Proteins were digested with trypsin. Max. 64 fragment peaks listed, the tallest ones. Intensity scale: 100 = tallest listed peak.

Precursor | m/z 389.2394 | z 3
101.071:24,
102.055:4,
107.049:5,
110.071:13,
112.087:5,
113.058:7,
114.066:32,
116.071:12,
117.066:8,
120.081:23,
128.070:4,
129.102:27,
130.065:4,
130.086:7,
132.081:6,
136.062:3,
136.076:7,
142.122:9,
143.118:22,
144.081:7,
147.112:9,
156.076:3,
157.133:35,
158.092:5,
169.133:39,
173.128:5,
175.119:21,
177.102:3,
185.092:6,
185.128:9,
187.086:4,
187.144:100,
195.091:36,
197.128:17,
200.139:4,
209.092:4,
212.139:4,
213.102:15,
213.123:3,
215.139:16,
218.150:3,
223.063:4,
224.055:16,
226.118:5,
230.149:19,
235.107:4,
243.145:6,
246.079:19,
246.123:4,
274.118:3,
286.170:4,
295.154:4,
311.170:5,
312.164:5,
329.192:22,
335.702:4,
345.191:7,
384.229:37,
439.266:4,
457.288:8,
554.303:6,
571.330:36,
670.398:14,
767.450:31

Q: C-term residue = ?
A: R, arginine.

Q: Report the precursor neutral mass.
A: 1164.696 Da, the result of (m/z minus 1.00728) times 3.

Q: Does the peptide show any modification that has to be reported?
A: No modification to report.

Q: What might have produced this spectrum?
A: TLAIPVNKPGR (prob. 0.99)

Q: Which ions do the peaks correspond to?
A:
* 187.14 = a2
* 384.23 = y7^2+
* 571.33 = y5
* 767.45 = y7
* 329.19 = y3
* 175.12 = y1
* 197.13 = b2-H2O
* 215.14 = b2
* 670.40 = y6
* 457.29 = y4
* 554.30 = y5-NH3
* 311.17 = internal PVN
* 312.16 = y3-NH3
* 112.09 = R-NH3 immonium
* 158.09 = y1-NH3
* 335.70 = y6^2+
* 286.17 = y5^2+
* 439.27 = internal PVNK

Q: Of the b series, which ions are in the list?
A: b2.

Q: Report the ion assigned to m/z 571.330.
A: The signal at m/z 571.330 is annotated y5: the last 5 residues (NKPGR), charge 1+.

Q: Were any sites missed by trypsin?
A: The peptide contains none.